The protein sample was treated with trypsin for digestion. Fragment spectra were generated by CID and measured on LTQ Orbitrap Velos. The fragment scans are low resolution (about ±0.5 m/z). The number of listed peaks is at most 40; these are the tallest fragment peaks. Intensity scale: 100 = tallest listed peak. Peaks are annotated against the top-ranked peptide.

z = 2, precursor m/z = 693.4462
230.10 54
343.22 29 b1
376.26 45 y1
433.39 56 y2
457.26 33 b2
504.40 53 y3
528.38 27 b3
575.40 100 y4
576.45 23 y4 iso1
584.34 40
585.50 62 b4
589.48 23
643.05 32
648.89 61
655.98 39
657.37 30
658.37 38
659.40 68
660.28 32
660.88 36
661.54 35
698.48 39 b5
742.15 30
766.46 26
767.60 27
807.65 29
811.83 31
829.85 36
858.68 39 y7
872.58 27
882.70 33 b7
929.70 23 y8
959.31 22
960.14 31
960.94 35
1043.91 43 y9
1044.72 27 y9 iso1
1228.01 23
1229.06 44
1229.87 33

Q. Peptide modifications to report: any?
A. Yes, the peptide is modified: a TMT 6/10/11-plex tag on the N-terminus and a TMT 6/10/11-plex tag on K10.

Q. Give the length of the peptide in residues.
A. 10 residues in total.

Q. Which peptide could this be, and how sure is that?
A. (tmt)-INAGLLAAGK(tmt) (very high)

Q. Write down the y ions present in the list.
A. y1, y2, y3, y4, y7, y8 and y9.

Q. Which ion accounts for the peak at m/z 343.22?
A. The ion b1 accounts for m/z 343.22: the first residue (I), charge 1+.

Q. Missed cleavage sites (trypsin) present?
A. There are none.